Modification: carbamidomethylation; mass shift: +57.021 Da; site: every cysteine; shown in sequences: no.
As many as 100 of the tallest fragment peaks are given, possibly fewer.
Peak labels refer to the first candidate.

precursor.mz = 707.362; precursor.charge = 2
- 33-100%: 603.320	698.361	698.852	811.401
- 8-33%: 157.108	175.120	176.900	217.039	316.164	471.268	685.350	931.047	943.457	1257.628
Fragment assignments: 157.108: y1-H2O, 175.120: y1, 316.164: y3-NH3, 471.268: b5, 603.320: y7, 698.361: prec-H2O++, 698.852: prec-NH3++, 811.401: b8, 943.457: y10, 1257.628: y14
Suggested sequence: RTAAAPQDAAGAASR, good
Calculated mass: 1412.7120 Da | Explained intensity: 88% | Protein's organism: Frankia alni | Observed mass: 1412.709 Da

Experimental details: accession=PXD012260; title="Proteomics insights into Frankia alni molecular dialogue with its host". Taxonomy: Frankia alni ACN14a. Conditions of this sample: strain: ACN14a. The peptides result from digestion with trypsin. Run on Q Exactive.